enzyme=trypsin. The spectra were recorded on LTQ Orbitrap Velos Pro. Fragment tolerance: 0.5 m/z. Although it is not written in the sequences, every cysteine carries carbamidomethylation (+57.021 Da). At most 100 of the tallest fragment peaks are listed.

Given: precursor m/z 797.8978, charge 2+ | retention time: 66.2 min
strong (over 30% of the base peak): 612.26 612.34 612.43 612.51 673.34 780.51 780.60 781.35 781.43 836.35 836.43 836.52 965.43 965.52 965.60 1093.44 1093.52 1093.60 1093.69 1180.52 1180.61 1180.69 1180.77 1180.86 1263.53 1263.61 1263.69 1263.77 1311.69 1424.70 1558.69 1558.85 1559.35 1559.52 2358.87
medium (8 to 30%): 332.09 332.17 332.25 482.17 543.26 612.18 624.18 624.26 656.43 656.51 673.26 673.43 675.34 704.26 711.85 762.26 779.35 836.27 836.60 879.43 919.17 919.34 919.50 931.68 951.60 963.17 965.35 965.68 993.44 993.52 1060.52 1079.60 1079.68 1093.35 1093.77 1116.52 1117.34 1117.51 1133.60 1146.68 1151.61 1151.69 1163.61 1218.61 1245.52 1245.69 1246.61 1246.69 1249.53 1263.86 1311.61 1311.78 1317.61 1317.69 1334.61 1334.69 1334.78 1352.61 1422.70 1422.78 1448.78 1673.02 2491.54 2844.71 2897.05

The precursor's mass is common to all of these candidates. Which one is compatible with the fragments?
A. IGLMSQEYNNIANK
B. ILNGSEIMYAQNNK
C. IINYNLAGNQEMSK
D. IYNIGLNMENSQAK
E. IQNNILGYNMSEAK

A = IGLMSQEYNNIANK. The number of matched b and y ions is 12 for A, 2 for B, 1 for C, 3 for D and 1 for E.

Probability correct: 99%
Assigned peaks:
  332.09 y3
  612.43 b6-H2O
  656.43 y11^2 or y6-NH3
  673.34 y6
  836.43 y7
  965.52 y8
  1093.60 y9
  1133.60 b10-NH3
  1163.61 y10-NH3
  1180.61 y10
  1245.52 b11-H2O
  1246.61 b11-NH3
  1263.61 b11
  1311.69 y11
  1317.69 b12-NH3
  1334.69 b12
  1424.70 y12
  1448.78 b13